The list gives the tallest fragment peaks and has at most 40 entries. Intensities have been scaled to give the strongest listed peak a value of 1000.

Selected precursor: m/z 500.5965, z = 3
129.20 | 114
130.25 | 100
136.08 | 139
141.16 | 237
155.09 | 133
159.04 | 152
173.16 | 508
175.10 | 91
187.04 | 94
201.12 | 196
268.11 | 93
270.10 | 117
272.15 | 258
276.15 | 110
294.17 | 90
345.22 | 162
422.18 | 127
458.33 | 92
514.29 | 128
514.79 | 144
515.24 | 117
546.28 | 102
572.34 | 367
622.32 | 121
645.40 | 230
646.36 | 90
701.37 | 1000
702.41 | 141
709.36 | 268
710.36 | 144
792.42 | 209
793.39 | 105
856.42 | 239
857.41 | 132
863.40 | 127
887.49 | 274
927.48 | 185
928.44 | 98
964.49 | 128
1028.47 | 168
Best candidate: AESALTAFSSIM[Oxidation]KK
Probability: 98%
Alternative assignments: none
Molecular formula: C65H110N16O22S
Theoretical neutral mass: 1498.7701 Da
Precursor mass error: -1.6 ppm
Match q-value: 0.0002
From protein: Spermatogenesis-associated protein 20-like TRX domain-containing protein (Tery_0863, Q117Q5)
Protein positions: 597-610
Peak identities:
m/z 173.16: a(2)
m/z 201.12: b(2)
m/z 268.11: y(4) 2+
m/z 270.10: b(3)-H2O
m/z 422.18: y(3)
m/z 514.79: y(9) 2+
m/z 622.32: y(5)
m/z 709.36: y(6)
m/z 710.36: y(6) isotope
m/z 856.42: y(7)
m/z 857.41: y(7) isotope
m/z 927.48: y(8)
m/z 928.44: y(8) isotope
m/z 1028.47: y(9)

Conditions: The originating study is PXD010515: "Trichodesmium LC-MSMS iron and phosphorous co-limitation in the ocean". Species of origin: Trichodesmium erythraeum IMS101. Conditions of this sample: strain: IMS101. Proteins were cut into peptides with trypsin. The instrument in this experiment was Orbitrap Fusion. Fragment masses are of low resolution, good to about 0.5 m/z.